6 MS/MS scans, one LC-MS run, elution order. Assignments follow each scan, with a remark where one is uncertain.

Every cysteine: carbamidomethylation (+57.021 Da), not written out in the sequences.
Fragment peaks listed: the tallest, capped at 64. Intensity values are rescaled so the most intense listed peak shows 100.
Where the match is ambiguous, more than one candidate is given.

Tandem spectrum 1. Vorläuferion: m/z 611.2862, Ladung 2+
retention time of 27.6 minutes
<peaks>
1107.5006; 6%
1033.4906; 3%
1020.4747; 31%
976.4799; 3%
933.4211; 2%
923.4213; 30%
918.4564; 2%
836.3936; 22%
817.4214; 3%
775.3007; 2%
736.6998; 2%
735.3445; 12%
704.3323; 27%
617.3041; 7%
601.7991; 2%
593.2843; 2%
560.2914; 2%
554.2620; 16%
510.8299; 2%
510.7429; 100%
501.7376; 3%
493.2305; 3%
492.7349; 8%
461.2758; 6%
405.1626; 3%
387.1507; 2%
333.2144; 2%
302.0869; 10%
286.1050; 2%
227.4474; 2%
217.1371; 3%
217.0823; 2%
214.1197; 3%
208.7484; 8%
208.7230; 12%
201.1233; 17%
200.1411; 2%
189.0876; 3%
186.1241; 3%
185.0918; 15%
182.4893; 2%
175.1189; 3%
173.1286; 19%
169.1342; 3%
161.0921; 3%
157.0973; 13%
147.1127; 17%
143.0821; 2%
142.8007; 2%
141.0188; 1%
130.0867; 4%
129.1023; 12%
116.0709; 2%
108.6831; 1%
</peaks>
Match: STDTLSGGEAQR
P(correct): 90%
Close rivals: n/a
Peak annotations:
161.0921  a2
175.1189  y1
189.0876  b2
286.1050  b3-H2O
387.1507  b4-H2O
405.1626  b4
617.3041  y6
704.3323  y7
817.4214  y8
918.4564  y9
1033.4906  y10

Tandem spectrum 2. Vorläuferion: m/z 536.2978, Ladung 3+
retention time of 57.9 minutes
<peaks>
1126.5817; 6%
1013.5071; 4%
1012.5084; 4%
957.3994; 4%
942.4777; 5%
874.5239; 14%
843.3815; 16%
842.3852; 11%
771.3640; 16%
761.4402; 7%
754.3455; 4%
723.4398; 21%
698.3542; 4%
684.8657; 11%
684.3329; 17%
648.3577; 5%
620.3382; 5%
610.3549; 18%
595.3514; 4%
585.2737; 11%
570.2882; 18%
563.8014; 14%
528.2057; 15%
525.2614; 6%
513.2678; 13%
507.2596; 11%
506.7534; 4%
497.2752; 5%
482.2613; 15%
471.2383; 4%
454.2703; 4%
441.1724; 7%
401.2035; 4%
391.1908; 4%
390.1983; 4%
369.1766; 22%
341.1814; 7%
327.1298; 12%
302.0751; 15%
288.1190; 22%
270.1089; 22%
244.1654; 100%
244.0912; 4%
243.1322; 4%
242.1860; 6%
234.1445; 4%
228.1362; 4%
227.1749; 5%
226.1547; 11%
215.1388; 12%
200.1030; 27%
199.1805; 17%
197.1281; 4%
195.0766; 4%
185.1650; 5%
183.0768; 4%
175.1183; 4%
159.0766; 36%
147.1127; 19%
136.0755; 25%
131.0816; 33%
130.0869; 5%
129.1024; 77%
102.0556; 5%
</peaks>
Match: LKPDGVLLSNGPGDPK
P(correct): 99%
Close rivals: n/a
Peak annotations:
129.1024  y1-H2O
130.0869  y1-NH3
147.1127  y1
226.1547  y2-H2O
242.1860  b2
244.1654  y2
270.1089  internal PDG
327.1298  internal GPGD
341.1814  y3-H2O
369.1766  internal PDGV
454.2703  b4
482.2613  internal PDGVL
513.2678  y5
570.2882  y6
610.3549  b6
684.3329  y7
723.4398  b7
771.3640  y8

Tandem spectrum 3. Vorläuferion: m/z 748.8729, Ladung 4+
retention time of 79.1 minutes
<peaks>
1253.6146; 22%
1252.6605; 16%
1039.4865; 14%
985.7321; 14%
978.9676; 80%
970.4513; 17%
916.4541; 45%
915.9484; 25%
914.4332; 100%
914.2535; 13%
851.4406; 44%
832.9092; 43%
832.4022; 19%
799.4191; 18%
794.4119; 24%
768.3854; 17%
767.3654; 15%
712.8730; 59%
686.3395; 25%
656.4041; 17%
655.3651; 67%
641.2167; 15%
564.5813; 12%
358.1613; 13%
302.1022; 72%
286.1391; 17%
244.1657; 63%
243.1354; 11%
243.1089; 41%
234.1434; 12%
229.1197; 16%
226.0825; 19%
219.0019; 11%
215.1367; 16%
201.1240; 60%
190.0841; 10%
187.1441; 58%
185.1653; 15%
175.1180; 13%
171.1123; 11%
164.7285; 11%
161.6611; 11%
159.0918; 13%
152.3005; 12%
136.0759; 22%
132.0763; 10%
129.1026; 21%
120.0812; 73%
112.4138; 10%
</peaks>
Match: DINKNTIDFTENYDGSEREPVVLPAR
P(correct): 90%
Close rivals: n/a
Peak annotations:
120.0812  F immonium
136.0759  Y immonium
175.1180  y1
201.1240  a2
229.1197  b2
655.3651  y12++
686.3395  b6
712.8730  y13++
794.4119  y14++
799.4191  b7
851.4406  y15++
915.9484  y16++
916.4541  b24+++

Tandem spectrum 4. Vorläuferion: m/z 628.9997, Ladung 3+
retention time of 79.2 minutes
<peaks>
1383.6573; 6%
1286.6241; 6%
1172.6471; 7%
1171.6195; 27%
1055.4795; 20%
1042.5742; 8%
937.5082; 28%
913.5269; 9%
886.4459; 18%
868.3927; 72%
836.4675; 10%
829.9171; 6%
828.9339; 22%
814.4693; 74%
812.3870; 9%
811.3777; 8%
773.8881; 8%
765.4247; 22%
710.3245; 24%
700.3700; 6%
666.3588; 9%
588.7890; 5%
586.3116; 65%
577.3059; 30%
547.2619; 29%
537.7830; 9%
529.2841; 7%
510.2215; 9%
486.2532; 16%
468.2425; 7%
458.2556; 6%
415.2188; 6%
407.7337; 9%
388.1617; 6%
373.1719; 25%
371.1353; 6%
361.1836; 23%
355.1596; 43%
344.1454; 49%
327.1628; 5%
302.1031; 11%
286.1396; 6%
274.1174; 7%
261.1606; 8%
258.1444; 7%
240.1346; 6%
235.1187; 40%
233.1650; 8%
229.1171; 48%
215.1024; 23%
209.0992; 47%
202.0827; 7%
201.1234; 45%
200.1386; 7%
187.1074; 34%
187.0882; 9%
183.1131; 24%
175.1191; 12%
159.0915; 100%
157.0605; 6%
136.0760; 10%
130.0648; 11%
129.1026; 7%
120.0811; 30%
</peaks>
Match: IDGSIIDPHTAVASYVAR
P(correct): 99%
Close rivals: n/a
Peak annotations:
136.0760  Y immonium
175.1191  y1
201.1234  a2
229.1171  b2
258.1444  a3
286.1396  b3
355.1596  b4-H2O
373.1719  b4
468.2425  b5-H2O
486.2532  b5
529.2841  y10-NH3++
537.7830  y10++
577.3059  y5-H2O
586.3116  y11++
666.3588  y6
700.3700  y13++
765.4247  y7
828.9339  y16++
836.4675  y8
886.4459  y17++
937.5082  y9
1171.6195  y11
1286.6241  y12

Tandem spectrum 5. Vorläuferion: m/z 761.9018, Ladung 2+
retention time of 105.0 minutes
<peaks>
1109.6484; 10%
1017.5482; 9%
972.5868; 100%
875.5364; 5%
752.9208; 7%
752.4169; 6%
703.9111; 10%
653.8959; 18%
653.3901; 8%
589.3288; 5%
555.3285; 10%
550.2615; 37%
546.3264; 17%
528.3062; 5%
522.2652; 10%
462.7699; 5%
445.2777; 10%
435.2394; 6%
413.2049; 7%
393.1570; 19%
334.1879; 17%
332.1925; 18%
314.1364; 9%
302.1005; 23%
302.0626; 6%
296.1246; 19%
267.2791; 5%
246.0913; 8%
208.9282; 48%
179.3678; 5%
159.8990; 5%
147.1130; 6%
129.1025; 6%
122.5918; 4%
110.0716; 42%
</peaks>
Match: MNFLSIDIGGTNLK
P(correct): 75%
Close rivals: anything else [25%]
Peak annotations:
129.1025  y1-H2O
147.1130  y1
246.0913  b2
393.1570  b3
589.3288  y6
1017.5482  y10

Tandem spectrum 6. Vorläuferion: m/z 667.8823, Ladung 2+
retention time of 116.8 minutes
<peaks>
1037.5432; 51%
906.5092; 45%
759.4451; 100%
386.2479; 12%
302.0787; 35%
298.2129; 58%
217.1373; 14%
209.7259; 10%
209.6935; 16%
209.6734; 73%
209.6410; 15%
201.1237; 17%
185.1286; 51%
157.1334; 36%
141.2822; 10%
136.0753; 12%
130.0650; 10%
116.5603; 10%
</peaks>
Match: LAIMFPMIATVK
P(correct): 90%
Close rivals: n/a
Peak annotations:
157.1334  a2
185.1286  b2
201.1237  internal TV
298.2129  b3
759.4451  y7
906.5092  y8

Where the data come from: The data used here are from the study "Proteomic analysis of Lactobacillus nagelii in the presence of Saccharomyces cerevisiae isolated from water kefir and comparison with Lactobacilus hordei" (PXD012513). Label-free proteomics of water kefir lactic acid bacteria (Lactobacillus nagelii and Lactobacillus hordei) grown alone or in co-culture with Saccharomyces cerevisiae, to predict metabolic exchange between bacteria and yeast. Cultures were grown in water kefir medium for 10 h in triplicate; this dataset holds a single-culture L. hordei run. The proteins were cleaved with trypsin. Data were collected with HCD fragmentation on Q Exactive HF.